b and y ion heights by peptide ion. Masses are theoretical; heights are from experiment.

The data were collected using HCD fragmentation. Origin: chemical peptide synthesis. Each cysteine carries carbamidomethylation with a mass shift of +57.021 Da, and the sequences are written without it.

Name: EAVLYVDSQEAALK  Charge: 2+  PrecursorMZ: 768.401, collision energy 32
147.113/100 [y1], 201.087/999 [b2], 260.197/100 [y2], 300.155/879 [b3], 331.234/130 [y3], 402.271/210 [y4], 413.239/160 [b4], 531.314/130 [y5],
562.285/20 [y10(2+)], 576.303/90 [b5], 659.372/50 [y6], 675.371/20 [b6], 746.404/300 [y7], 861.431/679 [y8], 960.500/849 [y9], 1123.563/949 [y10],
1236.647/430 [y11], 1335.715/30 [y12]

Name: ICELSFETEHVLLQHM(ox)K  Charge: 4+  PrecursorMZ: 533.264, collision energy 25
147.113/46 [y1], 274.122/488 [b2], 294.148/70 [y2], 403.165/349 [b3], 417.889/93 [y10(3+)], 431.207/116 [y3], 509.926/209 [y12(3+)], 511.284/139 [y8(2+)],
516.249/116 [b4], 538.936/209 [y13(3+)], 559.266/93 [y4], 575.805/116 [y9(2+)], 576.631/93 [y14(3+)], 603.281/116 [b5], 619.645/116 [y15(3+)], 623.774/23 [b10(2+)],
626.329/651 [y10(2+)], 661.982/46 [b16(3+)], 672.350/70 [y5], 672.989/999 [y16(3+)], 690.851/697 [y11(2+)], 729.850/46 [b12(2+)], 750.349/70 [b6], 764.385/465 [y12(2+)],
785.434/93 [y6], 807.901/697 [y13(2+)], 864.443/256 [y14(2+)], 884.502/23 [y7]

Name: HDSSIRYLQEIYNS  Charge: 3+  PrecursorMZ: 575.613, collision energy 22
106.050/90 [y1], 220.093/170 [y2], 253.093/20 [b2], 383.156/60 [y3], 486.749/30 [b8(2+)], 550.778/80 [b9(2+)], 615.299/659 [b10(2+)], 671.841/999 [b11(2+)],
753.373/500 [b12(2+)], 810.394/230 [b13(2+)], 1229.591/10 [b10]

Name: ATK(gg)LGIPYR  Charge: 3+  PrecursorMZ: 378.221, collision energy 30
173.092/30 [b2], 175.119/220 [y1], 218.121/310 [y3(2+)], 338.182/230 [y2], 398.240/10 [b7(2+)], 415.230/30 [b3], 435.235/999 [y3], 528.314/20 [b4],
548.319/20 [y4], 585.336/100 [b5], 605.341/90 [y5], 718.425/30 [y6]

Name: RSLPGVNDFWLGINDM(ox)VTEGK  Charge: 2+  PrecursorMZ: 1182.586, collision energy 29
204.134/444 [y2], 333.177/222 [y3], 357.224/555 [b3], 434.225/777 [y4], 533.293/222 [y5], 610.367/222 [b6], 680.328/333 [y6], 724.410/111 [b7],
839.437/999 [b8], 909.398/333 [y8], 986.505/444 [b9], 1079.504/333 [y10], 1172.585/444 [b10], 1192.588/222 [y11], 1285.669/777 [b11], 1342.690/222 [b12],
1455.774/444 [b13], 1569.817/222 [b14], 1684.844/333 [b15]

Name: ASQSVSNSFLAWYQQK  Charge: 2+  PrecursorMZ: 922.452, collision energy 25
147.113/40 [y1], 159.076/10 [b2], 275.171/110 [y2], 287.135/70 [b3], 374.167/140 [b4], 403.230/150 [y3], 473.235/100 [b5], 560.267/40 [b6],
566.293/519 [y4], 674.310/20 [b7], 752.373/470 [y5], 761.342/70 [b8], 823.410/460 [y6], 843.418/70 [y14(2+)], 908.411/10 [b9], 936.494/290 [y7],
1021.495/40 [b10], 1083.562/220 [y8], 1092.532/60 [b11], 1170.594/220 [y9], 1278.611/40 [b12], 1284.637/260 [y10], 1371.669/999 [y11], 1441.675/30 [b13],
1470.738/160 [y12], 1557.770/190 [y13]

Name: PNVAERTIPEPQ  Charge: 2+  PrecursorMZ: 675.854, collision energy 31
147.076/80 [y1], 212.103/220 [b2], 244.129/999 [y2], 311.171/80 [b3], 382.208/10 [b4], 441.246/50 [b8(2+)], 470.225/110 [y4], 489.772/40 [b9(2+)],
554.293/80 [b10(2+)], 583.309/10 [y5], 602.820/40 [b11(2+)], 768.400/50 [b7], 840.457/30 [y7], 881.484/400 [b8], 969.500/50 [y8], 978.537/20 [b9],
1040.537/210 [y9], 1107.579/729 [b10], 1139.605/110 [y10], 1253.648/80 [y11]

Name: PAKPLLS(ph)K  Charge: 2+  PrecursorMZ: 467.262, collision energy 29
147.113/330 [y1], 169.097/999 [b2], 297.192/659 [b3], 507.329/200 [b5], 620.413/240 [b6], 637.332/450 [y5], 765.427/80 [y6], 836.464/130 [y7]

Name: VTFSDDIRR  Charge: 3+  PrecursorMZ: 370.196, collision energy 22
175.119/30 [y1], 201.123/100 [b2], 222.656/140 [y3(2+)], 280.169/50 [y4(2+)], 337.683/10 [y5(2+)], 381.199/100 [y6(2+)], 444.304/20 [y3], 454.733/999 [y7(2+)],
505.257/909 [y8(2+)]

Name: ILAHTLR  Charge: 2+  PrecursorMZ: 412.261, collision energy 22
175.119/30 [y1], 227.175/380 [b2], 263.658/140 [y4(2+)], 288.203/20 [y2], 298.213/60 [b3], 299.177/599 [y5(2+)], 355.719/549 [y6(2+)], 389.251/140 [y3],
435.271/30 [b4], 526.310/240 [y4], 597.347/999 [y5], 710.431/170 [y6]

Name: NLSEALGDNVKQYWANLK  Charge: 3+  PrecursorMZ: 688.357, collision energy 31
147.113/290 [y1], 228.134/699 [b2], 260.197/190 [y2], 315.166/100 [b3], 374.240/220 [y3], 445.277/390 [y4], 571.296/50 [b11(2+)], 631.356/430 [y5],
632.346/250 [y10(2+)], 718.370/390 [y12(2+)], 774.912/300 [y13(2+)], 794.420/440 [y6], 810.431/420 [y14(2+)], 874.952/150 [y15(2+)], 918.468/999 [y16(2+)], 922.478/519 [y7],
1263.684/90 [y10], 1378.711/100 [y11], 1435.733/290 [y12]

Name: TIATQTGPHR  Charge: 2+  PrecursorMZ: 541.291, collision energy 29
175.119/80 [y1], 215.139/470 [b2], 286.176/120 [b3], 348.183/20 [y6(2+)], 387.224/20 [b4], 398.707/110 [y7(2+)], 409.231/70 [y3], 434.225/370 [y8(2+)],
466.252/210 [y4], 567.300/240 [y5], 695.358/160 [y6], 796.406/310 [y7], 867.443/999 [y8]

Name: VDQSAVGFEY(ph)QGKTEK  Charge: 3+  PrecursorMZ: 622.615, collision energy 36
147.113/280 [y1], 215.103/390 [b2], 276.155/100 [y2], 343.161/130 [b3], 377.203/380 [y3], 467.208/120 [y7(2+)], 505.298/70 [y4], 531.729/160 [y8(2+)],
562.320/569 [y5], 605.263/320 [y9(2+)], 633.774/699 [y10(2+)], 683.308/350 [y11(2+)], 690.378/260 [y6], 718.826/100 [y12(2+)], 762.343/30 [y13(2+)], 933.408/589 [y7],
1062.450/440 [y8], 1209.519/220 [y9], 1266.540/999 [y10], 1365.609/120 [y11], 1436.646/40 [y12]